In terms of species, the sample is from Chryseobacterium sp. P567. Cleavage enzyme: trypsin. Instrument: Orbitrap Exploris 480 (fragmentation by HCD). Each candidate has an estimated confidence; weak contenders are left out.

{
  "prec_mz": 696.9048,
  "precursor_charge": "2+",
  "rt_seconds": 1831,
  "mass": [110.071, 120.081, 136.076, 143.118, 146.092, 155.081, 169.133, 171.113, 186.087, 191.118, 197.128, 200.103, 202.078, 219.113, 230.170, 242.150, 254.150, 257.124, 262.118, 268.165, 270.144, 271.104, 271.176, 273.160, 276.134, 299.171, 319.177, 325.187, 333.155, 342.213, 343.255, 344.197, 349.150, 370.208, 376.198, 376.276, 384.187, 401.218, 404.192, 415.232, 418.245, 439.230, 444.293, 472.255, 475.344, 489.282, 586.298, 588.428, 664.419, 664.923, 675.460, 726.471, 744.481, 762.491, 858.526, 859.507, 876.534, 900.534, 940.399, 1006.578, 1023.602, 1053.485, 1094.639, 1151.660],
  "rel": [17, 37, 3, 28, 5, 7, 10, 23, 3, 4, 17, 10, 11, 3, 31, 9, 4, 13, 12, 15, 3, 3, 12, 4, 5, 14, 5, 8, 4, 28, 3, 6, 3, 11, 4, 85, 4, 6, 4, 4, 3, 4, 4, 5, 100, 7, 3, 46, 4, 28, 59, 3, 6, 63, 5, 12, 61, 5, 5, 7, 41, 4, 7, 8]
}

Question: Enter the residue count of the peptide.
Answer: The peptide has 12 residues.

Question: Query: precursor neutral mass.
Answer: Result 1391.795 Da; calc: (m/z − 1.00728) × 2.

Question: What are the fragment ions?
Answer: 475.344 is y2; 376.276 is y1; 762.491 is y5; 876.534 is y6; 675.460 is y4; 588.428 is y3; 1023.602 is y7; 120.081 is imm(F); 230.170 is intact tag; 342.213 is a5; 143.118 is a2; 171.113 is b2; 299.171 is b4; 859.507 is y6-NH3; 262.118 is internal FN; 271.176 is a4; 370.208 is b5; 200.103 is internal AGA; 242.150 is b3; 1151.660 is y9; 1094.639 is y8; 1006.578 is y7-NH3; 744.481 is y5-H2O; 858.526 is y6-H2O; 276.134 is internal GAF; 333.155 is internal AFN; 191.118 is internal AF-CO; 219.113 is internal AF; 349.150 is internal FNS

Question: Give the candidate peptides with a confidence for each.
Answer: GLAGAFNSSIVK[+229.1629]
Confidence in the match: secure

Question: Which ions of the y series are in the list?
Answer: y1, y2, y3, y4, y5, y6, y7, y8 and y9.

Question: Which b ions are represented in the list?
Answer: b2, b3, b4 and b5.

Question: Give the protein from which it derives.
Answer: ATP synthase gamma chain (atpG, A0A0N1KRZ4, Chryseobacterium indologenes), residues 87 to 98; it is shared, with other genes numbering 1.